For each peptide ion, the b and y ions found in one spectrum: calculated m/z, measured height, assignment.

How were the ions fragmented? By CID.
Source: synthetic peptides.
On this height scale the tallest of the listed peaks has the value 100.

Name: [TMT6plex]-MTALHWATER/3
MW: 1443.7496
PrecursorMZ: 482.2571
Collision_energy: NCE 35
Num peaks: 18
175.119 7 y1
304.162 1 y2
331.666 2 y5++
361.211 2 b1
392.223 94 b5++
400.196 33 y6++
405.209 13 y3
456.738 4 y7++
462.258 6 b2
476.246 66 y4
520.781 21 b7++
533.295 15 b3
571.305 3 b8++
635.826 20 b9++
646.380 94 b4
662.326 100 y5
783.438 11 b5
799.385 4 y6

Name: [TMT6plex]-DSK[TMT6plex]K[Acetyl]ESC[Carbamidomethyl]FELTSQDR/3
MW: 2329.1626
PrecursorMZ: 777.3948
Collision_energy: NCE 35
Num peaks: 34
290.146 1 y2
345.197 14 b1
395.247 2 b3++
418.204 3 y3
432.229 2 b2
480.300 9 b4++
505.237 10 y4
544.821 50 b5++
578.259 4 y9++
588.337 14 b6++
606.284 16 y5
621.775 1 y10++
668.353 22 b7++
719.368 31 y6
741.887 32 b8++
771.349 10 y12++
789.487 3 b3
806.408 88 b9++
848.411 19 y7
862.950 24 b10++
913.474 19 b11++
949.978 7 y13++
956.990 3 b12++
959.593 3 b4
993.494 61 y14++
995.479 13 y8
1021.019 7 b13++
1078.533 100 b14++
1088.635 48 b5
1155.510 7 y9
1175.667 4 b6
1242.542 18 y10
1371.584 5 y11
1541.690 2 y12

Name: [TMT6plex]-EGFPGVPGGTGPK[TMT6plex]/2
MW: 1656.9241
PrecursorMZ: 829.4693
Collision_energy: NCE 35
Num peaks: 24
359.213 8 b1
376.276 5 y1
416.234 13 b2
421.750 3 y7++
473.328 11 y2
530.350 10 y3
548.322 3 y10++
563.303 51 b3
631.398 5 y4
660.355 2 b4
688.419 7 y5
717.377 17 b5
745.441 4 y6
816.445 52 b6
842.493 100 y7
941.562 3 y8
970.520 2 b8
998.583 3 y9
1027.541 2 b9
1095.636 60 y10
1128.589 4 b10
1185.610 4 b11
1242.704 2 y11
1299.726 8 y12

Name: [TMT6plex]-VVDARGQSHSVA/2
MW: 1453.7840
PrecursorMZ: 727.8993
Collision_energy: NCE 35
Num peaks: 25
329.239 12 b1
413.214 5 y4
414.250 2 b6++
428.307 7 b2
478.280 2 b7++
500.246 4 y5
514.249 4 y10++
521.796 4 b8++
543.334 98 b3
563.784 3 y11++
590.325 26 b9++
614.371 6 b4
628.305 4 y6
633.841 55 b10++
683.375 78 b11++
685.326 9 y7
770.472 5 b5
827.494 1 b6
841.427 4 y8
912.465 100 y9
955.552 4 b7
1027.492 8 y10
1042.584 3 b8
1126.560 12 y11
1179.643 1 b9

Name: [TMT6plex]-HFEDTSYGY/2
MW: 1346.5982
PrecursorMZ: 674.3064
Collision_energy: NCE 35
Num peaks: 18
239.103 5 y2
367.229 3 b1
379.687 3 b4++
402.166 9 y3
430.211 10 b5++
473.727 18 b6++
489.198 3 y4
514.298 3 b2
555.259 10 b7++
583.769 100 b8++
590.246 2 y5
643.340 10 b3
758.367 7 b4
859.415 12 b5
946.447 29 b6
981.384 2 y8
1109.510 9 b7
1166.532 4 b8

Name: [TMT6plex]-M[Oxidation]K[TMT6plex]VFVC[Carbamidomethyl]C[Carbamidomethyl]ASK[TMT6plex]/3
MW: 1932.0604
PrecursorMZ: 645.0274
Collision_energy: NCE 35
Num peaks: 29
188.642 1 y1++
232.158 1 y2++
347.691 13 y4++
367.735 4 b2++
376.276 27 y1
377.206 4 b1
417.270 29 b3++
427.707 27 y5++
463.308 73 y2
477.241 7 y6++
490.804 90 b4++
534.345 45 y3
540.338 100 b5++
550.775 6 y7++
620.353 64 b6++
694.376 63 y4
700.369 35 b7++
734.464 5 b2
735.887 42 b8++
779.403 59 b9++
833.532 9 b3
854.406 86 y5
953.475 38 y6
980.600 9 b4
1079.669 9 b5
1100.543 19 y7
1199.611 10 y8
1239.699 2 b6
1556.869 2 y9

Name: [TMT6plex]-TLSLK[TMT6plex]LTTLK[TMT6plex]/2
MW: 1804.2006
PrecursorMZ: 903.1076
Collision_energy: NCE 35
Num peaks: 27
331.218 27 b1
376.276 100 y1
444.302 26 b2
489.360 49 y2
501.342 16 b5++
531.334 44 b3
557.884 12 b6++
581.402 14 y6++
590.407 50 y3
608.407 16 b7++
637.944 23 y7++
644.418 25 b4
658.931 31 b8++
681.460 34 y8++
691.455 79 y4
715.473 34 b9++
738.002 49 y9++
804.539 88 y5
1001.676 97 b5
1114.760 59 b6
1161.797 68 y6
1215.808 31 b7
1274.881 35 y7
1316.855 30 b8
1361.913 57 y8
1429.939 50 b9
1474.997 29 y9

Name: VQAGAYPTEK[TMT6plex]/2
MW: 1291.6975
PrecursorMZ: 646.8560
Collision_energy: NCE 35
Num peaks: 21
228.134 4 b2
299.171 6 b3
356.193 1 b4
376.276 9 y1
427.230 10 b5
433.745 2 y5++
469.263 2 y6++
497.774 2 y7++
505.318 4 y2
533.293 18 y8++
590.293 60 b6
597.322 6 y9++
606.366 9 y3
687.346 1 b7
703.419 100 y4
788.394 1 b8
866.482 31 y5
917.436 4 b9
937.519 4 y6
994.541 9 y7
1065.578 13 y8

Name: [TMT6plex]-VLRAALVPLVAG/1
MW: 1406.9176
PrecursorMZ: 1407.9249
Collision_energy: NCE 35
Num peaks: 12
442.323 29 b2
598.424 53 b3
669.461 12 b4
740.498 29 b5
853.582 94 b6
952.651 88 b7
966.609 24 y10
1049.703 6 b8
1079.693 29 y11
1162.787 35 b9
1261.856 47 b10
1332.893 100 b11